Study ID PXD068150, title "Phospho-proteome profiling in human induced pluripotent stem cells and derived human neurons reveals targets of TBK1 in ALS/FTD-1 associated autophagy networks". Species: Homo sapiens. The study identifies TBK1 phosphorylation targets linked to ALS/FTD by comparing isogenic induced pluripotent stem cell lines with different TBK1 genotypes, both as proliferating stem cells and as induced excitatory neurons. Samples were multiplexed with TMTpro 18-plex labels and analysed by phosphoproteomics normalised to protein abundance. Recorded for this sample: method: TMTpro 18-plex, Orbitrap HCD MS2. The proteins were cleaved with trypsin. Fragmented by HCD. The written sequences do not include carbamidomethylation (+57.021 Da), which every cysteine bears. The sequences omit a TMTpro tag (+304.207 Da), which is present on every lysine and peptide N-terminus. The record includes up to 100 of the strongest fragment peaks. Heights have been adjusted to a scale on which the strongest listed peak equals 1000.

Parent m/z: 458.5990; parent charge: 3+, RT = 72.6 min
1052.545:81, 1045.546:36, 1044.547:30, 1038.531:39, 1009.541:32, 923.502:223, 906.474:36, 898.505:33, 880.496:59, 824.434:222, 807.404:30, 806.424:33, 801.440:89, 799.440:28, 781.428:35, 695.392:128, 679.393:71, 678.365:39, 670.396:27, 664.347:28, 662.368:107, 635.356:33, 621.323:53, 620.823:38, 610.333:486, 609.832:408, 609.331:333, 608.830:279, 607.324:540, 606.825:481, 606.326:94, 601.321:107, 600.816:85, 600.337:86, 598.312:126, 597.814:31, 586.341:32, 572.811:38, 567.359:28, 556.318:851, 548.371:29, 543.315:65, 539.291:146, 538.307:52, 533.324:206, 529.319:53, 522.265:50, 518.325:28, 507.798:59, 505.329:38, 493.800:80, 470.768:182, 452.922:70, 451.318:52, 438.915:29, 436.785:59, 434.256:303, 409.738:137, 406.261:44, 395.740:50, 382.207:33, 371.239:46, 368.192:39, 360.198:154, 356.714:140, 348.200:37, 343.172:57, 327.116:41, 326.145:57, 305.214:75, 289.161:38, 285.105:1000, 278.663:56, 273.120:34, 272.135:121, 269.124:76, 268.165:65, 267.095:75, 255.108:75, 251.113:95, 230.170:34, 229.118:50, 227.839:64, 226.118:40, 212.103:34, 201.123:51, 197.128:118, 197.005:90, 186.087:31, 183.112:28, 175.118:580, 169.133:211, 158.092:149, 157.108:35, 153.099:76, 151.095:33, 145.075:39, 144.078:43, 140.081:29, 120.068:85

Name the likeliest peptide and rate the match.
EVERPVANR
Confidence: confident, 99%

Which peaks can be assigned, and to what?
* 556.318 = y5
* 175.118 = y1
* 434.256 = b1
* 923.502 = y8-NH3
* 824.434 = y7-NH3
* 533.324 = b2
* 470.768 = y8^2+
* 360.198 = y3
* 158.092 = y1-NH3
* 539.291 = y5-NH3
* 356.714 = y6^2+
* 409.738 = b4^2+
* 695.392 = y6-NH3
* 272.135 = y2-NH3
* 662.368 = b3
* 801.440 = b4-NH3
* 600.337 = b8^2+
* 305.214 = tag ion
* 452.922 = prec-NH3^3+
* 543.315 = b7^2+
* 268.165 = internal PVA
* 507.798 = b6^2+
* 343.172 = y3-NH3
* 278.663 = y5^2+
* 406.261 = a1
* 505.329 = a2
* 289.161 = y2
* 348.200 = y6-NH3^2+
* 157.108 = y1-H2O
* 382.207 = internal PVAN

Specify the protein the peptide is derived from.
Mediator of DNA damage checkpoint protein 1 (MDC1, Q14676), residues 918 to 926.